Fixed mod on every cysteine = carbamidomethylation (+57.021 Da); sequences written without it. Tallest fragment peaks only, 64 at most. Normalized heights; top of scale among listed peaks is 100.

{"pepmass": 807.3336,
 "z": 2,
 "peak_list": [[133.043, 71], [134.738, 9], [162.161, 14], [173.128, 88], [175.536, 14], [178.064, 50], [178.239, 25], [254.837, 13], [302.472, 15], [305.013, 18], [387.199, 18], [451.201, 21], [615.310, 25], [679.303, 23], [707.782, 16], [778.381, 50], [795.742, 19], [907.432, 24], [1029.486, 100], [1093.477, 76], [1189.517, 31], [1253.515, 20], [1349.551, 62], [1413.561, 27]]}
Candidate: TVCCGEEVLDM(ox)ER - 99%
Bond coverage: 7 of 12; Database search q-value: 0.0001; Species: Trichoplusia ni; Observed mass: 1612.653 Da; Order taken from the database: T1-V2, G5-E6, L9-D10, M11-R13
Peak identities:
ion	m/z
imm. C(cam)	133.043
a2	173.128
y3-CH4SO	387.199
y3	451.201
y5-CH4SO	615.310
y5	679.303
y6	778.381
y7	907.432
y9-CH4SO	1029.486
y9	1093.477
y10-CH4SO	1189.517
y10	1253.515
y11-CH4SO	1349.551
y11	1413.561

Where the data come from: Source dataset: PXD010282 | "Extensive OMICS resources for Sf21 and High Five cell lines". Species listed for the study: Spodoptera frugiperda and Trichoplusia ni. Recorded for this sample: strain: High Five; material: cells; extract: tryptic peptides, high pH reversed-phase prefractionated; method: MaxQuant Andromeda peak list, HCD FTMS. Proteins were subjected to digestion with trypsin. Fragments with a clear isotope pattern were recalculated as singly charged ions.